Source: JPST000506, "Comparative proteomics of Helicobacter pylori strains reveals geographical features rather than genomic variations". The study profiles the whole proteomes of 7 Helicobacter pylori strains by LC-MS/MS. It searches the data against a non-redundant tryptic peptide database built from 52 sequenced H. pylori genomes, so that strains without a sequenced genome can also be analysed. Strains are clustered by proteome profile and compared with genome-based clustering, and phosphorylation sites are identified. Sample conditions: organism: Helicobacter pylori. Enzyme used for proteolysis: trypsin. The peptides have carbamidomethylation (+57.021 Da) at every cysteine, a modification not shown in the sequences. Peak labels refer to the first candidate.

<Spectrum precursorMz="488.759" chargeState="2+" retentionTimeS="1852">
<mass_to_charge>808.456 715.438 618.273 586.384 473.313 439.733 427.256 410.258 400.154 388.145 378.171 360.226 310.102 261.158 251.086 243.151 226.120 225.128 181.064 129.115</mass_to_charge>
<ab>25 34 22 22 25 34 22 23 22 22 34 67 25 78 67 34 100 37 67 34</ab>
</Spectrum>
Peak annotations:
261.158 → y2
360.226 → y3
473.313 → y4
586.384 → y5
715.438 → y6
Call: NM[Oxidation]ELLVNK (99%)
Theoretical neutral mass: 975.5059 Da; Cleavages seen: 5 of 7